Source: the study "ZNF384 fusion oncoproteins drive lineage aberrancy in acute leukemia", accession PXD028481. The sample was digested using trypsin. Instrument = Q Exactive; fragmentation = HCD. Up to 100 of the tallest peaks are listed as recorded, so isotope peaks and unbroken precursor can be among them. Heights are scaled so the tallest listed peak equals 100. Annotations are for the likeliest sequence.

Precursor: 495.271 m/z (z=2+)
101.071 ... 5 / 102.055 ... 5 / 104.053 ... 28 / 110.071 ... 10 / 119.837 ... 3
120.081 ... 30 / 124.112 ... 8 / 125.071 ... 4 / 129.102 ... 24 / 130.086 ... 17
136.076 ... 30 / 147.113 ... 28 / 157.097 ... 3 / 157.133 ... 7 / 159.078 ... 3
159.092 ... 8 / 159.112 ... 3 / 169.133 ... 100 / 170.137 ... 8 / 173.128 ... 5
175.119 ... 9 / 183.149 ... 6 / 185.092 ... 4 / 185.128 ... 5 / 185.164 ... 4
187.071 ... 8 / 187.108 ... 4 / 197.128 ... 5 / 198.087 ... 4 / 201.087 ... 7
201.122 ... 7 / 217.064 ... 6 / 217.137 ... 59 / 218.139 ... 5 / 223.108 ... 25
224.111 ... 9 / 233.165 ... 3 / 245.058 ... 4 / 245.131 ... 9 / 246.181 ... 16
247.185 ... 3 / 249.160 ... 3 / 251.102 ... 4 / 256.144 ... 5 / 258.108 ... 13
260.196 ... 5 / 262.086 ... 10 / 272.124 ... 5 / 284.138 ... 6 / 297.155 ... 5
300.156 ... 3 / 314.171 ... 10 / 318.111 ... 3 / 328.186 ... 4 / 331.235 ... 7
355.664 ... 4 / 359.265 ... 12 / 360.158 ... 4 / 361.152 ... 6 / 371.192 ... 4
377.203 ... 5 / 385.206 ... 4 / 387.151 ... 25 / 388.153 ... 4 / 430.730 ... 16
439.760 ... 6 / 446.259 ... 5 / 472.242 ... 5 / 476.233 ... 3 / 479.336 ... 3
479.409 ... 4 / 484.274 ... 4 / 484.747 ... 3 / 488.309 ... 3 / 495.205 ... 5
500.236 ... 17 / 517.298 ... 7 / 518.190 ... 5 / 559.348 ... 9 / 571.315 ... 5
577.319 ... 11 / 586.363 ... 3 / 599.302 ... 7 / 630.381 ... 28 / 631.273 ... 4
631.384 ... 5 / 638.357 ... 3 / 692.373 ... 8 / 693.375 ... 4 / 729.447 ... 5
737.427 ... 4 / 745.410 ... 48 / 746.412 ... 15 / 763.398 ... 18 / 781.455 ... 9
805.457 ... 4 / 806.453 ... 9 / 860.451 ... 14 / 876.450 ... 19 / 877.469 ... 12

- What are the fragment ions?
  a2 at 217.14, y7 at 745.41, y1 at 147.11, immonium M at 104.05, y6 at 630.38, internal DAAE at 387.15, y1-18 at 129.10, y8 at 876.45, y1-17 at 130.09, y2 at 246.18, y7 isotope at 746.41, internal DAA at 258.11, y3 at 359.27, internal AEL at 314.17, b2 at 245.13, y5 at 559.35, immonium E at 102.06, a2 isotope at 218.14, internal AAE at 272.12, y6 isotope at 631.38, internal DAAE isotope at 388.15, b6 at 631.27, b3 at 360.16, internal AAEL at 385.21, y2 isotope at 247.19, y4 at 488.31, internal MDA at 318.11

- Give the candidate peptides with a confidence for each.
  * LMDAAELVK [99%]
Apparently also in the isolation window: MPWSITEK, charge 2, m/z 496.25; its peaks: y3 at 377.20, y5 at 577.32, y6 at 763.40, y7 at 860.45